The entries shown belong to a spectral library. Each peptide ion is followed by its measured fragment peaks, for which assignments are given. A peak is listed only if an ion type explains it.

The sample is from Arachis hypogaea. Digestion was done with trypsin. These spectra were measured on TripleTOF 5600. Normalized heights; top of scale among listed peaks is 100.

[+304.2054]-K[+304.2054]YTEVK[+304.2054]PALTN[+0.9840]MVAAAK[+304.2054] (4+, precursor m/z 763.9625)
  mz:305.211 ab:43 = whole tag
  mz:451.324 ab:60 = y1
  mz:498.258 ab:23 = PALTN[+0.9840] internal
  mz:522.351 ab:64 = y2
  mz:664.429 ab:64 = y4
  mz:737.500 ab:25 = b1
  mz:820.823 ab:24 = b14+++
  mz:900.571 ab:36 = b2
  mz:1130.658 ab:47 = b4
  mz:1145.663 ab:29 = b12++
  mz:1158.659 ab:28 = y16++
  mz:1943.212 ab:32 = b9
  mz:2159.285 ab:100 = b11
  mz:2389.407 ab:29 = b13
Confidence: probable, 85%

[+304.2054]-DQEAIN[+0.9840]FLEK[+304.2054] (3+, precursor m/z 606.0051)
  mz:420.235 ab:81 = b1
  mz:451.315 ab:50 = y1
  mz:520.295 ab:16 = a2
  mz:548.299 ab:21 = b2
  mz:562.348 ab:13 = y2-H2O
  mz:580.358 ab:56 = y2
  mz:649.351 ab:21 = a3
  mz:677.342 ab:100 = b3
  mz:693.435 ab:15 = y3
  mz:748.377 ab:92 = b4
  mz:861.446 ab:15 = b5
  mz:955.536 ab:17 = y5
  mz:976.484 ab:61 = b6
Confidence: confident, 99%

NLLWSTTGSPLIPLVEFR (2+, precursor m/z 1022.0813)
  mz:159.092 ab:9 = imm W
  mz:175.119 ab:10 = y1
  mz:200.141 ab:26 = a2
  mz:228.133 ab:43 = b2
  mz:313.223 ab:7 = a3
  mz:322.187 ab:26 = y2
  mz:341.217 ab:71 = b3
  mz:527.305 ab:20 = b4
  mz:550.303 ab:8 = y4
  mz:614.323 ab:10 = b5
  mz:614.354 ab:9 = y11++
  mz:760.443 ab:100 = y6
  mz:856.434 ab:9 = b8-NH3
  mz:873.535 ab:12 = y7
  mz:960.491 ab:10 = b9
  mz:1083.648 ab:39 = y9
  mz:1227.705 ab:34 = y11
  mz:1328.770 ab:32 = y12
  mz:1429.814 ab:7 = y13
Confidence: confident, 99%

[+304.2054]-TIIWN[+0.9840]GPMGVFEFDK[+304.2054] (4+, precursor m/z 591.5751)
  mz:286.120 ab:26 = GPM internal
  mz:378.265 ab:7 = a1
  mz:385.189 ab:11 = PMGV internal
  mz:406.258 ab:64 = b1
  mz:451.318 ab:86 = y1
  mz:491.354 ab:18 = a2
  mz:501.333 ab:39 = b2-H2O
  mz:519.344 ab:100 = b2
  mz:566.354 ab:38 = y2
  mz:604.438 ab:16 = a3
  mz:632.429 ab:59 = b3
  mz:713.407 ab:17 = y3
  mz:824.461 ab:8 = y4-H2O
  mz:842.441 ab:9 = y4
  mz:933.544 ab:11 = b5
  mz:989.542 ab:16 = y5
  mz:990.567 ab:14 = b6
  mz:1275.690 ab:7 = b9
Confidence: confident, 98%